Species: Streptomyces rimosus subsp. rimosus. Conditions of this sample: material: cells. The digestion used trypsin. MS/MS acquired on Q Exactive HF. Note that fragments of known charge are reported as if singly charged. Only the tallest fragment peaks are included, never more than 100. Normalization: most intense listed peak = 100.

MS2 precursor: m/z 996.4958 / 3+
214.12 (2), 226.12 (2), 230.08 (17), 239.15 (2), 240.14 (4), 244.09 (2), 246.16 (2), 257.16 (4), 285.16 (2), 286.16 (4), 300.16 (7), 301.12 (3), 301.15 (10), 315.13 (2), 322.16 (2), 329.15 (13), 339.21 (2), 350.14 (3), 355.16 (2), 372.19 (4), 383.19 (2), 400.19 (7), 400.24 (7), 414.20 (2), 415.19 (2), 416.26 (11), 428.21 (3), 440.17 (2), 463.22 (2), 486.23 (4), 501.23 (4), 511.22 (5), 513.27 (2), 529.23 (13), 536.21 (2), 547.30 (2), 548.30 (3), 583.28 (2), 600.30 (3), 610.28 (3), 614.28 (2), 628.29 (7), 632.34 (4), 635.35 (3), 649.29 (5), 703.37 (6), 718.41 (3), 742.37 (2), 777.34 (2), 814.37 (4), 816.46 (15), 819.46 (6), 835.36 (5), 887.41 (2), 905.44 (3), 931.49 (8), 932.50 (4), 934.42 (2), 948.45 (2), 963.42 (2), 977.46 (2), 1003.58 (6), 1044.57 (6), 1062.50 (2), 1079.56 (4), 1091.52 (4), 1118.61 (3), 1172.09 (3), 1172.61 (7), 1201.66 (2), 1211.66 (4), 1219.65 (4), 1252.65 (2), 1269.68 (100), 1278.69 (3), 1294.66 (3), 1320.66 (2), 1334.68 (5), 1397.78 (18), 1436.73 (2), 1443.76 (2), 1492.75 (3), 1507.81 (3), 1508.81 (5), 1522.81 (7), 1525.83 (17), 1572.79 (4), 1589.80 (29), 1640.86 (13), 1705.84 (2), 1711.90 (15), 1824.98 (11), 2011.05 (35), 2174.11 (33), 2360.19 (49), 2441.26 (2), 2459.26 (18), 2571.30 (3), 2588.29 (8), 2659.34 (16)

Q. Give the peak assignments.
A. 246.16 is y(2) +AR; 416.26 is y(4) +AV; 632.34 is y(6) +TD; 703.37 is y(7) +A; 816.46 is y(8) +L; 931.49 is y(9) +D; 1044.57 is y(10) +I; 1269.68 is y(12) +PQ; 1397.78 is y(13) +K; 1525.83 is y(14) +Q; 1640.86 is y(15) +D; 1711.90 is y(16) +A; 1824.98 is y(17) +L; 2011.05 is y(19) +GE; 2174.11 is y(20) +Y; 2360.19 is y(21) +W; 2459.26 is y(22) +V; 2588.29 is y(23) +E; 1294.66 is y(23)^2; 2659.34 is y(24) +A; 1436.73 is y(27)^2 +GGV; 230.08 is b(3) +DGG; 329.15 is b(4) +V; 400.19 is b(5) +A; 529.23 is b(6) +E; 628.29 is b(7) +V; 814.37 is b(8) +W; 1252.65 is y(12)-NH3; 1507.81 is y(14)-H2O; 1508.81 is y(14)-NH3; 1172.09 is y(21)-NH3^2; 2441.26 is y(22)-H2O; 511.22 is b(6)-H2O; 610.28 is b(7)-H2O; 301.15 is a(4); 372.19 is a(5); 501.23 is a(6); 600.30 is a(7); 214.12 is int GGV; 226.12 is int PQ; 244.09 is int DQ; 257.16 is int QK; 285.16 is int GGVA; 286.16 is int VW; 300.16 is int VAE; 315.13 is int ADQ; 428.21 is int LADQ; 463.22 is int YGEL; 486.23 is int AEVW; 536.21 is int WYGE

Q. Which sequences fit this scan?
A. DGGVAEVWYGELADQKPQIDLATDAVAR
Reliability: almost certain, 99%

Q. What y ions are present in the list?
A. y2, y4, y6, y7, y8, y9, y10, y12, y13, y14, y15, y16, y17, y19, y20, y21, y22, y23, y24 and y27.

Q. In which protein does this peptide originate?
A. Ferric nitrobindin-like protein (SRIMR7_16630, A0ABY3Z210), residues 93 to 120.

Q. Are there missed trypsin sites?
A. There are none.

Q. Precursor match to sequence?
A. By calculation the m/z is 996.4964, which means an error of -0.6 ppm.